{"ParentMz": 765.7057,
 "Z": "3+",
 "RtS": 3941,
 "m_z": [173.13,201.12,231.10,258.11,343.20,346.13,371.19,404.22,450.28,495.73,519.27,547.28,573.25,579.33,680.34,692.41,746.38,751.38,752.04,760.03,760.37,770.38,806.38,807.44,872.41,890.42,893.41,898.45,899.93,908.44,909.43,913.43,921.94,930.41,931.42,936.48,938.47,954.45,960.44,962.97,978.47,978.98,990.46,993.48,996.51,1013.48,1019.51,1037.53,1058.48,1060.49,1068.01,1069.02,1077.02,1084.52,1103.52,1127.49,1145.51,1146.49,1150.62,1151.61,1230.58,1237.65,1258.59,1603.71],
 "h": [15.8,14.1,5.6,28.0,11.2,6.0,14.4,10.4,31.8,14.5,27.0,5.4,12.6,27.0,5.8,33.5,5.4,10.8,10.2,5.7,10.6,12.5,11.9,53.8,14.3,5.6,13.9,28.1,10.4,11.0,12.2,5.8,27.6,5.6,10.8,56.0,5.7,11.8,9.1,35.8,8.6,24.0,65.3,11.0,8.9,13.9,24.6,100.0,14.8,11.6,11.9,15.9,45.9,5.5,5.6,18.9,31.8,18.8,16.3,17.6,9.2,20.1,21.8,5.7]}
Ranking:
- [Carbamyl]-VDLENRC[Carbamidomethyl]QSLTEDLEFRK | 99%
PTMs: carbamylation on the N-terminus and carbamidomethylation on C7
Elemental formula: C95H155N29O35S
Monoisotopic mass: 2294.0961 Da
Backbone bonds with an ion: 14 of 17
Taxon: Homo sapiens
Ions assigned:
* 173.13 = internal SL-CO
* 201.12 = internal SL
* 231.10 = internal TE
* 258.11 = b2
* 343.20 = a3
* 346.13 = internal TED
* 371.19 = b3
* 404.22 = y6^2
* 450.28 = y3
* 519.27 = y8^2
* 573.25 = b9^2
* 579.33 = y4
* 692.41 = y5
* 760.03 = p-NH3^3
* 760.37 = p-NH3^3 iso1
* 770.38 = b6
* 807.44 = y6
* 898.45 = y14^2
* 930.41 = b7
* 936.48 = y7
* 954.45 = y15-NH3^2
* 962.97 = y15^2
* 1019.51 = y16^2
* 1037.53 = y8
* 1058.48 = b8
* 1068.01 = y17-H2O^2
* 1077.02 = y17^2
* 1127.49 = b9-H2O
* 1145.51 = b9
* 1150.62 = y9
* 1151.61 = y9 iso1
* 1237.65 = y10
* 1258.59 = b10
* 1603.71 = b13

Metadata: Taxon: Homo sapiens. The sample: strain: U2OS; treatment: hydroxyurea; time: 2 h; extract: His10-SUMO-2 conjugate purification (denaturing). Protease used: trypsin. Fragmented by HCD.